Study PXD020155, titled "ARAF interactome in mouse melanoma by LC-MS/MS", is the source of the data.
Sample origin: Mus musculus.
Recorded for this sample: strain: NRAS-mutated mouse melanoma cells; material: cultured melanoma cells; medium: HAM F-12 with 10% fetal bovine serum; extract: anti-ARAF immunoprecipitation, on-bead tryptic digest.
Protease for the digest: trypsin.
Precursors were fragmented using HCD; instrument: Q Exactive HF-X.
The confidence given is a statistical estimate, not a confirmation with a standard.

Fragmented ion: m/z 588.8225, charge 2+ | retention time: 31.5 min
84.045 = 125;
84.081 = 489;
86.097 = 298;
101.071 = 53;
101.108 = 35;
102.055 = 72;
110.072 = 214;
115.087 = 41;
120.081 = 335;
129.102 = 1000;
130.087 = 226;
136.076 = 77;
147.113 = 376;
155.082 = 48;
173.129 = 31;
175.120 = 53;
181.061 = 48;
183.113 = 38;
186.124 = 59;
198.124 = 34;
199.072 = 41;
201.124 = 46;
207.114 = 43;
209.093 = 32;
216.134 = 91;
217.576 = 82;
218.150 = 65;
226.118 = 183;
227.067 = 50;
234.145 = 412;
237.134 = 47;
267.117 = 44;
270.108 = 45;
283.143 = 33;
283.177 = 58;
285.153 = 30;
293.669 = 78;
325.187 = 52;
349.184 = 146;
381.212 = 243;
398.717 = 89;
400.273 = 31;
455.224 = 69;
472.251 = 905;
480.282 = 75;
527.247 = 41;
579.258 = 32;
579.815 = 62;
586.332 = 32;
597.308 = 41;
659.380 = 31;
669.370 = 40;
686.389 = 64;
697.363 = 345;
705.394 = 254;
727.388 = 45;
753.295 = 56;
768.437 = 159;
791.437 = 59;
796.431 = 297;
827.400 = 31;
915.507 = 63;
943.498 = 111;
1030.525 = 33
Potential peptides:
1) RISDPQVFSK - 0.99
Formula: C52H85N15O16
Theoretical neutral mass: 1175.6299 Da
Error: +0.5 ppm
Share of listed intensity explained: 80%
Bond coverage: 6 of 9
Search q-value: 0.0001
Labelled peaks:
  147.113 y1 +K
  234.145 y2 +S
  381.212 y3 +F
  480.282 y4 +V
  705.394 y6 +PQ
  472.251 b4
  285.153 b5 2+ +P
  697.363 b6 +Q
  349.184 b6 2+
  796.431 b7 +V
  398.717 b7 2+
  943.498 b8 +F
  1030.525 b9 +S
  129.102 y1-H2O
  130.087 y1-NH3
  216.134 y2-H2O
  455.224 b4-NH3
  669.370 a6
  768.437 a7
  915.507 a8
  579.815 parent-H2O 2+
  173.129 internal-IS-CO
  183.113 internal-IS-H2O
  198.124 internal-PQ-CO
  201.124 internal-IS
  226.118 internal-PQ
  325.187 internal-PQV
  84.045 immonium Q-NH3
  84.081 immonium K-NH3
  86.097 immonium L/I
  101.071 immonium Q
  101.108 immonium K
  120.081 immonium F